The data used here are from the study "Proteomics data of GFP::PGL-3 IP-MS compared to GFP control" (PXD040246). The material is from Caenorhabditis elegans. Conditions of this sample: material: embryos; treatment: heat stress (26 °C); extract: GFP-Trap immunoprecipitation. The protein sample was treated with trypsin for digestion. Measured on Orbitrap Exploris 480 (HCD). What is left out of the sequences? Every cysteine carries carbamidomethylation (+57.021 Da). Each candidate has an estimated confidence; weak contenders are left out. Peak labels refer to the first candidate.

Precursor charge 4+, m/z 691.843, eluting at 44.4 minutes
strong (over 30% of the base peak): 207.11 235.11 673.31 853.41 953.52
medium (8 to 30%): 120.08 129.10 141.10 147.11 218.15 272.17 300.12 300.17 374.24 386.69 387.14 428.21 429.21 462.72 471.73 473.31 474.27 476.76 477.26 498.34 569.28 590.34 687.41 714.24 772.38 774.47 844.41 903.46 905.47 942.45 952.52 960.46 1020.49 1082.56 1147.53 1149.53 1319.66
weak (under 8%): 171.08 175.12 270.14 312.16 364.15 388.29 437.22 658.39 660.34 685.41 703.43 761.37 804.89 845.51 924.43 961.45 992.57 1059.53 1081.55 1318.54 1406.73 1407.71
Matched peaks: [(120.08, "Imm-F"), (129.10, "y1-H2O"), (147.11, "y1"), (171.08, "b3-H2O^2+"), (300.12, "internal PSD"), (386.69, "b8^2+"), (388.29, "y3"), (428.21, "b9-H2O^2+"), (437.22, "b9^2+"), (471.73, "b10-H2O^2+"), (569.28, "y16^3+"), (590.34, "y5"), (660.34, "y12^2+"), (673.31, "b7"), (703.43, "y6"), (761.37, "y14^2+"), (772.38, "b8"), (774.47, "y7"), (804.89, "y15^2+"), (844.41, "y16-H2O^2+"), (845.51, "y8"), (853.41, "y16^2+"), (942.45, "b10-H2O"), (960.46, "b10"), (992.57, "y9"), (1059.53, "b11"), (1319.66, "y12")]
Sequences that fit:
1. DDKGTGVVTSVPSDSPDDFAALSDLKK (confidence 99%)
Mods: none
Molecular formula: C118H190N30O46
Backbone bonds with an ion: 15 of 26
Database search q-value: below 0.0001
Protein: Leucine--tRNA ligase (lars-1, Q09996)
Protein positions: 383-409
Protein's organism: Caenorhabditis elegans
Precursor neutral mass: 2763.343 Da
Residues the ladder does not order: D1-V7, D14-S15, P16-D18, S23-D24, L25-K26